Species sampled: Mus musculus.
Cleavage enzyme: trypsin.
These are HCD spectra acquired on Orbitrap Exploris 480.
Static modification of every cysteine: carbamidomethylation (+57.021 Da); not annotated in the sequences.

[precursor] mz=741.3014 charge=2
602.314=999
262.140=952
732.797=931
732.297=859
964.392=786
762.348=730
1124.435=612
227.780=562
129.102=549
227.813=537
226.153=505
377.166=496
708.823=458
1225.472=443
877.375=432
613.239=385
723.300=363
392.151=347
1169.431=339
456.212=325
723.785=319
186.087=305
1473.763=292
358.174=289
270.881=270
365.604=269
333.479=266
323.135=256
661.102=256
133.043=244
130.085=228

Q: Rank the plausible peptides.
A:
  QGATCSDCPKDDK (confidence 0.99)

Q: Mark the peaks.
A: {"262.140": "y2", "377.166": "y3", "602.314": "y5", "762.348": "y6", "877.375": "y7", "964.392": "y8", "1124.435": "y9", "1225.472": "y10", "613.239": "y10(2+)", "186.087": "b2", "358.174": "b4", "129.102": "y1-18", "130.085": "y1-17", "732.297": "prec-18(2+)", "732.797": "prec-17(2+)", "226.153": "internal-PK", "456.212": "internal-PKDD", "133.043": "immonium C(cam)"}

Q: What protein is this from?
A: Glioma pathogenesis-related protein 1 (Glipr1, Q9CWG1), residues 177 to 189.

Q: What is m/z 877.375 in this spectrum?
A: At m/z 877.375: y7, corresponding to the last 7 residues (DCPKDDK), charge 1+.